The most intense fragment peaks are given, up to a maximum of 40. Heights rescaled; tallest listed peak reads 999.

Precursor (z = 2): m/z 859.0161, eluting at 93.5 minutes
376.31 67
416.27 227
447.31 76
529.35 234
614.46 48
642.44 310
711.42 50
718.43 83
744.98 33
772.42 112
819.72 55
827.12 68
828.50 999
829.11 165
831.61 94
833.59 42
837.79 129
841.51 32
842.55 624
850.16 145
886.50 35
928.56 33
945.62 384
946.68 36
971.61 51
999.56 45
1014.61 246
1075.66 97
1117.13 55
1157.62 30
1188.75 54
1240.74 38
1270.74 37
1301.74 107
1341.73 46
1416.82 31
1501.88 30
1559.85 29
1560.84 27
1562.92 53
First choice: [TMT6plex]-AQDLALSLAQTK[TMT6plex]
Confidence: 0.70
Other possibilities: [TMT6plex]-AQDLALSALQTK[TMT6plex] 0.05
Annotated peaks under the best match: {"y1": 376.31, "b5-NH3": 711.42, "y5-NH3": 772.42, "b6": 841.51, "p-H2O^2+": 850.16, "b7": 928.56, "y7-H2O": 971.61, "b10": 1240.74, "y10-H2O": 1270.74, "b11": 1341.73, "y11": 1416.82}

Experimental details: The sample analysed here came from Homo sapiens. Conditions of this sample: fraction: 17. Protein digestion was performed with trypsin. Spectra were acquired by CID fragmentation; the instrument was Orbitrap Fusion Lumos. Fragment m/z values are accurate only to about 0.5.